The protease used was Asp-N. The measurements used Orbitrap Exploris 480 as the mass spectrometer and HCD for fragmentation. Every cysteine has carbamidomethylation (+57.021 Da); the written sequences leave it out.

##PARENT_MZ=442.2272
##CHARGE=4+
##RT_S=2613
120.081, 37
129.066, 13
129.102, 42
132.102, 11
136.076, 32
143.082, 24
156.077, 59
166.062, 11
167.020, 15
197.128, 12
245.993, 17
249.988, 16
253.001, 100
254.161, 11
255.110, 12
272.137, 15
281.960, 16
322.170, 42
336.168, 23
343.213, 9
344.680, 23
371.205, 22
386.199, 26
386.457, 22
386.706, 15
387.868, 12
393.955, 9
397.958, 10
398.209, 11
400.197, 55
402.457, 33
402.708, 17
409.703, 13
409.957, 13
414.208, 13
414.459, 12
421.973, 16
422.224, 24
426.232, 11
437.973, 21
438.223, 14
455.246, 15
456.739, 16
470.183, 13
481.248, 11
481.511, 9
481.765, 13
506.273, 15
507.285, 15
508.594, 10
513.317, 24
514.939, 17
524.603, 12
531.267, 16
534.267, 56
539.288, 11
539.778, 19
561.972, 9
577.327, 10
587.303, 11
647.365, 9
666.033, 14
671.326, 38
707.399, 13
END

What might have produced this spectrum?
DRVYHQLM[Oxidation]GHRPQL
Conf.: confident

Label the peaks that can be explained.
132.10 y1 | 136.08 imm. Y | 255.11 b2-NH3 | 272.14 b2 | 336.17 b5++ | 343.21 a3 | 371.21 b3 | 400.20 b6++ | 426.23 precursor-CH4SO++++ | 437.97 precursor-NH3++++ | 438.22 precursor-NH3++++ isotope | 456.74 b7++ | 506.27 a4 | 513.32 y4 | 534.27 b4 | 539.78 y9-NH3++ | 671.33 b5 | 707.40 y6

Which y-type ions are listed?
y1, y4 and y6.

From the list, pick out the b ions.
b2, b3, b4, b5, b6 and b7.

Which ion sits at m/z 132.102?
m/z 132.102 is assigned as y1, that is, the last residue (L), charge 1+.

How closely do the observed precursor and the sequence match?
That is an error of -2.6 ppm, since the calculated m/z is 442.2283.